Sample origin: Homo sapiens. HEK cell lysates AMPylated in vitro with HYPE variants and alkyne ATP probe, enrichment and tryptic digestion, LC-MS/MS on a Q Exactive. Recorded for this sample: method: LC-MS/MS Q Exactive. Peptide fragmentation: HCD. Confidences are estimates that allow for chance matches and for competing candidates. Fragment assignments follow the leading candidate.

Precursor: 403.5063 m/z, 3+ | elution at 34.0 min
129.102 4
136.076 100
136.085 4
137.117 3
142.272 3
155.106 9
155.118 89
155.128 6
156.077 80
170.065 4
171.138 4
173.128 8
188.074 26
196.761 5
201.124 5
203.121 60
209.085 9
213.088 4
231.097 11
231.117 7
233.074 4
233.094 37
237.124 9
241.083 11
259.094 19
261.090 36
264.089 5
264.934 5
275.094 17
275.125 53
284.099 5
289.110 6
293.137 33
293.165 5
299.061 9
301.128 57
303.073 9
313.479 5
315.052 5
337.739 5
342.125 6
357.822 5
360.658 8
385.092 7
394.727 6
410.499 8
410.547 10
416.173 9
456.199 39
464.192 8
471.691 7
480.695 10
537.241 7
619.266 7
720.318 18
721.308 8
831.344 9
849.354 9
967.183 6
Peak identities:
ion	m/z
immonium Y	136.076
y1	156.077
a2	203.121
internal-ET-H2O	213.088
internal-ET	231.097
b2	231.117
internal-ME-CO	233.094
internal-EE-H2O	241.083
internal-EE	259.094
internal-ME	261.090
y2-H2O	275.125
y2	293.137
internal-YH	301.128
y5^2+	360.658
y6-H2O^2+	416.173
y3	456.199
internal-YYH	464.192
y7-H2O^2+	480.695
y4	619.266
y5	720.318
y6-H2O	831.344
y6	849.354
Likeliest peptide: VMEETYYHH
Match probability: 99%
Formula: C54H73N13O17S
Calculated monoisotopic mass: 1207.4968 Da
Cleavages seen: 7 of 8
Measured neutral mass: 1207.497 Da